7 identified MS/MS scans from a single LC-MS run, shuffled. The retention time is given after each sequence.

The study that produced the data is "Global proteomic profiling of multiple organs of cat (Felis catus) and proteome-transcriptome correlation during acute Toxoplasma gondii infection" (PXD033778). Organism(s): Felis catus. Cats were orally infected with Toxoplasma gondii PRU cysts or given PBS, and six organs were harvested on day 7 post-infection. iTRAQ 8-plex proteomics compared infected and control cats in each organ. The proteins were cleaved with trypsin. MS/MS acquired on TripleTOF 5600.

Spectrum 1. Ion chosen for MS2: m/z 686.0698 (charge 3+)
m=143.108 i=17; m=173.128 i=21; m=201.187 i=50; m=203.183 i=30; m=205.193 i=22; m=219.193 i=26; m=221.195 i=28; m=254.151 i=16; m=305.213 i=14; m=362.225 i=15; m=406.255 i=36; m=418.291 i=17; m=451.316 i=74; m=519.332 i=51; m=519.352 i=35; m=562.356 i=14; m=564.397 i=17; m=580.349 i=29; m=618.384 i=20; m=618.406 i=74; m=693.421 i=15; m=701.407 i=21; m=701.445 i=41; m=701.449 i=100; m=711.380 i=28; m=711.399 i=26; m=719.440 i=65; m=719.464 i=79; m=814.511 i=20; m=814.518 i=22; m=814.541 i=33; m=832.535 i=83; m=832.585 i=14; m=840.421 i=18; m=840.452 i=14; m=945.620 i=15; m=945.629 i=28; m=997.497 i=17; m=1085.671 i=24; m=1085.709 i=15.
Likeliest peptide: [iTRAQ8plex]-TLVTLLASLEMEK[iTRAQ8plex] - 99%
Peaks accounted for: 305.21: cleaved tag, 406.26: b1, 451.32: y1, 519.35: b2, 562.36: y2-H2O, 580.35: y2, 618.41: b3, 701.45: b4-H2O, 711.40: y3, 719.46: b4, 814.54: b5-H2O, 832.54: b5, 840.45: y4, 945.63: b6, 1085.67: b8-H2O
tR = 53.5 min

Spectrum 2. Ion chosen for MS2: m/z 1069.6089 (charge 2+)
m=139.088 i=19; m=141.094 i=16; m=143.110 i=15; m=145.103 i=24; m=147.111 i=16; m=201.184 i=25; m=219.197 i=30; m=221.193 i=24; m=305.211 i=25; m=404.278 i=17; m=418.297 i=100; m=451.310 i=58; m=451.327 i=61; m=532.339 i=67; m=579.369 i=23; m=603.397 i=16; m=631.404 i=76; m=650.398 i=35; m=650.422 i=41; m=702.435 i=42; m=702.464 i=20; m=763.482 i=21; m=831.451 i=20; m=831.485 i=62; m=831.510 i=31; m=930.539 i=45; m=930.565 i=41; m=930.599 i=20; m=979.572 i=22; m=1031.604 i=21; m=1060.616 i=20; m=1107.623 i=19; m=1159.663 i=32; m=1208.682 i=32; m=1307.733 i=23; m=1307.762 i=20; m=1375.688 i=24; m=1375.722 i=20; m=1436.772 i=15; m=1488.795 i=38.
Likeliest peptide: [iTRAQ8plex]-LNVAEVTQSEIAQK[iTRAQ8plex] - 99%
Peaks accounted for: 305.21: cleaved tag, 418.30: b1, 451.31: y1, 532.34: b2, 579.37: y2, 631.40: b3, 650.42: y3, 702.44: b4, 763.48: y4, 831.49: b5, 930.57: b6, 979.57: y6, 1031.60: b7, 1060.62: p-H2O²⁺, 1107.62: y7, 1159.66: b8, 1208.68: y8, 1307.73: y9, 1375.72: b10, 1436.77: y10, 1488.80: b11
tR = 34.8 min

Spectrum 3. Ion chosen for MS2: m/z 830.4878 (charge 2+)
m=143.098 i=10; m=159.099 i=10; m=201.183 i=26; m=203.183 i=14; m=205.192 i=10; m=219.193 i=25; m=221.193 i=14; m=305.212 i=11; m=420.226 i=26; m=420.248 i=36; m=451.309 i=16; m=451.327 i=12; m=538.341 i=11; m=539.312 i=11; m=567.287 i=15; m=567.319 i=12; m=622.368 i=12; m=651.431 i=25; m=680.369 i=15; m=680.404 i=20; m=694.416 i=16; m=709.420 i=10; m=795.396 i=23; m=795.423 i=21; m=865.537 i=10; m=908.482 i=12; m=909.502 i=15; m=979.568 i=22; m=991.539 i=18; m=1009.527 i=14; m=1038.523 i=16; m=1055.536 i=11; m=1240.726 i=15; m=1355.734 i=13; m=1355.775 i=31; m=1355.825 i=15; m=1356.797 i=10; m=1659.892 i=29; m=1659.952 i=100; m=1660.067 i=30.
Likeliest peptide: [iTRAQ8plex]-DFIDLTLSK[iTRAQ8plex] - 99%
Peaks accounted for: 305.21: cleaved tag, 420.25: b1, 451.33: y1, 538.34: y2, 539.31: a2, 567.32: b2, 651.43: y3, 680.40: b3, 795.42: b4, 991.54: b6-H2O, 1240.73: y8
tR = 40.1 min

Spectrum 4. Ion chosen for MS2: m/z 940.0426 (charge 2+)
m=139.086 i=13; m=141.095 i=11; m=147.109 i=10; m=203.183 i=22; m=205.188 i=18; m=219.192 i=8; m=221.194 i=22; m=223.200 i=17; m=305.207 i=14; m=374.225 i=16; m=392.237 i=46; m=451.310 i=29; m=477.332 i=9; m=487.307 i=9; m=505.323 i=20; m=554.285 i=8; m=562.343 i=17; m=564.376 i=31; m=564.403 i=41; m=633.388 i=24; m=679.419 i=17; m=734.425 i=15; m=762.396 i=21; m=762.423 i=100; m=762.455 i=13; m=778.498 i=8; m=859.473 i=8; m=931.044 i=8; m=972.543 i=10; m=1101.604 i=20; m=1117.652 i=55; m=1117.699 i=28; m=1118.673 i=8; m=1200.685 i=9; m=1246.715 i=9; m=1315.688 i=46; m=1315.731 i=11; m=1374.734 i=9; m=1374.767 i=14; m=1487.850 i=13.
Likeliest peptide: [iTRAQ8plex]-SLGAEPLEVDLK[iTRAQ8plex] - 99%
Peaks accounted for: 392.24: b1, 451.31: y1, 477.33: a2, 487.31: b2-H2O, 505.32: b2, 562.34: b3, 564.40: y2, 633.39: b4, 679.42: y3, 734.43: a5, 762.42: b5, 778.50: y4, 859.47: b6, 931.04: p-H2O²⁺, 972.54: b7, 1101.60: b8, 1117.70: y7, 1200.69: b9, 1246.72: y8, 1315.69: b10, 1374.77: y10, 1487.85: y11
tR = 34.9 min

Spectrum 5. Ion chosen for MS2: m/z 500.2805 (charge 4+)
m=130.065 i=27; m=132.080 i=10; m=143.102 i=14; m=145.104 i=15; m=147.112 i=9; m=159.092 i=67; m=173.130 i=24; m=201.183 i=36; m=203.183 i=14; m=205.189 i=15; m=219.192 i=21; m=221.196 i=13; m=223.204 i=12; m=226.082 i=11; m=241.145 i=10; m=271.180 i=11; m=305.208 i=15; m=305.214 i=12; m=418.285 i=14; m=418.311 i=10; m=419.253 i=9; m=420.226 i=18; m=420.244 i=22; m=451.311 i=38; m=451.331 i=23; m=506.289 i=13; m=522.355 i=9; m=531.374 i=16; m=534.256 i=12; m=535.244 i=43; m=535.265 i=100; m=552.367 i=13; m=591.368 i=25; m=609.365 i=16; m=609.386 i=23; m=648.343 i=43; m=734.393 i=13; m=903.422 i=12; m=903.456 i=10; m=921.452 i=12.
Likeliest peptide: [iTRAQ8plex]-DDLWSIQNLGTK[iTRAQ8plex] - 99%
Peaks accounted for: 159.09: immonium W, 305.21: cleaved tag, 420.24: b1, 451.31: y1, 535.27: b2, 552.37: y2, 591.37: y3-H2O, 609.39: y3, 648.34: b3, 903.46: b5-H2O, 921.45: b5
tR = 39.1 min

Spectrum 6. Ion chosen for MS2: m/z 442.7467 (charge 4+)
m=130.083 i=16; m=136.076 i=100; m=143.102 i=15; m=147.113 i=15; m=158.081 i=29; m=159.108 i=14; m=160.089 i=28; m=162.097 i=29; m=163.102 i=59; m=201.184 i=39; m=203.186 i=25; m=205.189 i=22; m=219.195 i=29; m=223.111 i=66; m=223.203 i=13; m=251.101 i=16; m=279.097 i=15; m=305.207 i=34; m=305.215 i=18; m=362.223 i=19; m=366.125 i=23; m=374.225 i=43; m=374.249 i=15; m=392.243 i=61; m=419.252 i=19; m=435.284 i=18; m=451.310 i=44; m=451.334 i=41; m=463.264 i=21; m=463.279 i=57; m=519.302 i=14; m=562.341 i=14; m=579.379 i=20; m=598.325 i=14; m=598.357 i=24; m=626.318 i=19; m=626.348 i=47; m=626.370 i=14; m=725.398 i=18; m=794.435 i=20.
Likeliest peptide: [iTRAQ8plex]-SAYVSYDVQK[iTRAQ8plex] - 99%
Peaks accounted for: 136.08: immonium Y, 366.13: internal SYD, 392.24: b1, 435.28: a2, 451.31: y1, 463.28: b2, 562.34: y2-NH3, 579.38: y2, 598.36: a3, 626.35: b3, 794.44: b5-H2O
tR = 26.8 min

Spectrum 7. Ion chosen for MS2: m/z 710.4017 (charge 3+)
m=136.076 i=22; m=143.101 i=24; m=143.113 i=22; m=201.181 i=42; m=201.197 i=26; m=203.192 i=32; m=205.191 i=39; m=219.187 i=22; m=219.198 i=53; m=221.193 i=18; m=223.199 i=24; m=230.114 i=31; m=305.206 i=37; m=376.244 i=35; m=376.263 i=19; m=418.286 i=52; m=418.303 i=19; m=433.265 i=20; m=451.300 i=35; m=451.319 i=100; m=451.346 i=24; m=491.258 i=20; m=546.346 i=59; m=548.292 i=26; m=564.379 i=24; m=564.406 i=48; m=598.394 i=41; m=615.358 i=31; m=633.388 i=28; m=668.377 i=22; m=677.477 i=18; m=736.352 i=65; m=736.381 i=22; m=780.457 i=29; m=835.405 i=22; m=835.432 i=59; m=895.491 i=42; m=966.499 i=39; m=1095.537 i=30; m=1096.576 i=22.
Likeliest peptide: [iTRAQ8plex]-IQSFDAETQQLLK[iTRAQ8plex] - 99%
Peaks accounted for: 418.30: b1, 451.32: y1, 546.35: b2, 564.41: y2, 633.39: b3, 677.48: y3, 780.46: b4, 895.49: b5
tR = 42.8 min